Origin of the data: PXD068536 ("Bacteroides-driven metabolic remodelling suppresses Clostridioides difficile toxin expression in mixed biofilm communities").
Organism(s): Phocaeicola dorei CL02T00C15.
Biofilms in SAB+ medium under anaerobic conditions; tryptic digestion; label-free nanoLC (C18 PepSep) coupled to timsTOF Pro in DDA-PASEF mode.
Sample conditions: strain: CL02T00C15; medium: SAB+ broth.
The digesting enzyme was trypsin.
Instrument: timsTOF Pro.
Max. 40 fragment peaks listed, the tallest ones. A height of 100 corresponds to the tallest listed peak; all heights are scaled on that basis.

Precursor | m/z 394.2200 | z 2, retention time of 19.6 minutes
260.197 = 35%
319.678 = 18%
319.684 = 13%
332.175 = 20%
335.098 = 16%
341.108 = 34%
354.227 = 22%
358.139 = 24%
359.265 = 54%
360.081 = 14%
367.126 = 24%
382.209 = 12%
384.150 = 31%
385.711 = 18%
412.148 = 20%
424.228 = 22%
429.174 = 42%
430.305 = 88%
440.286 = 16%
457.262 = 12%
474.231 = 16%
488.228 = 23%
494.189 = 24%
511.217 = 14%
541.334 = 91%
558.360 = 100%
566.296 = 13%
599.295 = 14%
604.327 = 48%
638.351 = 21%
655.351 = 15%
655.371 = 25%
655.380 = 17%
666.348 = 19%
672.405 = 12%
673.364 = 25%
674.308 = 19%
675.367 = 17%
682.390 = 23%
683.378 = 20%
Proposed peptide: DNQAVIK
Probability correct: 0.99
PTMs: none
Molecular formula: C33H58N10O12
Cleavages seen: 5 of 6
Observed mass: 786.425 Da
Fragment matches: y2 260.197 | b3-NH3 341.108 | b3 358.139 | y3 359.265 | prec-NH3++ 385.711 | b4-NH3 412.148 | b4 429.174 | y4 430.305 | b5-NH3 511.217 | y5-NH3 541.334 | y5 558.360 | y6-NH3 655.380 | y6 672.405